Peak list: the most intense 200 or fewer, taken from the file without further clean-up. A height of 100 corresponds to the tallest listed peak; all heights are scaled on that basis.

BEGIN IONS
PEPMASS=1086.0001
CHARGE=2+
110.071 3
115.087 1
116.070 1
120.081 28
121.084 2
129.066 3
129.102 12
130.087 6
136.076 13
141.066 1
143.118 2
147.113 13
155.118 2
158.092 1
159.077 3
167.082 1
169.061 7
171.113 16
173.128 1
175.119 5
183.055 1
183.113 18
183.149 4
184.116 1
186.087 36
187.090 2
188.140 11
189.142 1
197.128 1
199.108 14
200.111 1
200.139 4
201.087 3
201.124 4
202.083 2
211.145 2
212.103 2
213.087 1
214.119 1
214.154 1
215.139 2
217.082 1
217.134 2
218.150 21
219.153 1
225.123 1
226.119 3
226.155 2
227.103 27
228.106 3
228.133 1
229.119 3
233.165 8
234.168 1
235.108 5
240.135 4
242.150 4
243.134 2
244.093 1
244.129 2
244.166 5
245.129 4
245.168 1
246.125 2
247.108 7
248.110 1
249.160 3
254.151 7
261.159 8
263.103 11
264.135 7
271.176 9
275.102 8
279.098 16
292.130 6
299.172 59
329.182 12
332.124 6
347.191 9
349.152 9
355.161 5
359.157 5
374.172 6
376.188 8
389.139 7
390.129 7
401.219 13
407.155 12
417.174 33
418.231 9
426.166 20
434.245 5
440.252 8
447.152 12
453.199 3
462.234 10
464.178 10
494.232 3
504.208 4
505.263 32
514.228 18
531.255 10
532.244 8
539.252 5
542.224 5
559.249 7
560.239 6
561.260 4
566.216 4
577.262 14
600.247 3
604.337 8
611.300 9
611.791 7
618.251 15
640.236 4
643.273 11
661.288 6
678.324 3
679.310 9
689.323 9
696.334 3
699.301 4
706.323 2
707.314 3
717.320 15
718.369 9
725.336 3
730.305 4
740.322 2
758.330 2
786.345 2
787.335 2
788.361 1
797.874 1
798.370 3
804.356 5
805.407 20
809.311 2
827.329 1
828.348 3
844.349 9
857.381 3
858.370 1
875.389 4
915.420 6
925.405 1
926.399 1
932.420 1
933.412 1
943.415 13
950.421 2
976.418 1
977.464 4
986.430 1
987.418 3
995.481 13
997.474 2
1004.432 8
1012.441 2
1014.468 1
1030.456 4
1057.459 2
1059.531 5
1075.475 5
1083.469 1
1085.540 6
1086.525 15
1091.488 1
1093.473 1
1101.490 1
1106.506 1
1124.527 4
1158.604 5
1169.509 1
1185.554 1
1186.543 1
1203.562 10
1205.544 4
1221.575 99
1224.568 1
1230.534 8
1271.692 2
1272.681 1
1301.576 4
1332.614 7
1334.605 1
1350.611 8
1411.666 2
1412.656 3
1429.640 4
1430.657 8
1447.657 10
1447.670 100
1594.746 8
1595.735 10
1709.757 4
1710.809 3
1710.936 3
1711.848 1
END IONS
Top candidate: LGQYDFPEPEW(kyn)SNVSAEAK
Probability: 90%
Modifications: oxidation to kynurenine on W11 | Molecular formula: C97H139N23O34 | Theoretical neutral mass: 2169.9855 Da | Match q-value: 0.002 | Order taken from the database: L1-G2
Ion assignments:
120.081: imm(F)
121.084: imm(F) isotope
129.102: y1-H2O
130.087: y1-NH3
136.076: imm(Y)
141.066: internal SA-H2O
143.118: a2
147.113: y1
158.092: internal GQ-CO
159.077: internal SA
171.113: b2
186.087: internal GQ
187.090: internal GQ isotope
199.108: internal PE-CO
200.111: internal PE-CO isotope
200.139: y2-H2O
201.087: internal AE
201.124: y2-NH3
202.083: internal SN
214.119: internal NV
217.134: internal FP-CO
218.150: y2
219.153: y2 isotope
227.103: internal PE
228.106: internal PE isotope
235.108: internal DF-CO
245.129: internal FP
263.103: internal DF
264.135: internal QY-CO
271.176: a3
279.098: internal YD
292.130: internal QY
299.172: b3
329.182: y3-H2O
347.191: y3
349.152: internal GQY
359.157: internal SAEA
374.172: internal FPE
407.155: internal QYD
417.174: internal PEW(kyn)
418.231: y4
426.166: internal YDF
453.199: internal PEPE
462.234: b4
464.178: internal GQYD
504.208: internal PEW(kyn)S
505.263: y5
559.249: b5-H2O
560.239: b5-NH3
577.262: b5
604.337: y6
618.251: internal PEW(kyn)SN
643.273: internal PEPEW(kyn)
706.323: b6-H2O
717.320: internal PEW(kyn)SNV
718.369: y7
730.305: internal PEPEW(kyn)S
797.874: y14^2
804.356: b7-NH3
805.407: y8
932.420: b8-H2O
950.421: b8
977.464: y9-H2O
995.481: y9
1030.456: b9-NH3
1106.506: y10-H2O
1124.527: y10
1203.562: y11-H2O
1221.575: y11
1332.614: y12-H2O
1350.611: y12
1430.657: y13-NH3
1447.670: y13
1594.746: y14
1709.757: y15

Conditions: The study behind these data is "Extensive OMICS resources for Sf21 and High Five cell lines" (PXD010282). Organisms in this study: Spodoptera frugiperda and Trichoplusia ni. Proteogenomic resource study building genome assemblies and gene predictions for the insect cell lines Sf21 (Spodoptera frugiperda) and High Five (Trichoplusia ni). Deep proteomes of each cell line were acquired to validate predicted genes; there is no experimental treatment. Sample conditions: strain: Sf21; material: cells; extract: tryptic peptides, high pH reversed-phase prefractionated; method: MaxQuant Andromeda peak list, HCD FTMS. Cleaved with trypsin. Charge deconvolution was applied to those fragments whose charge was readable.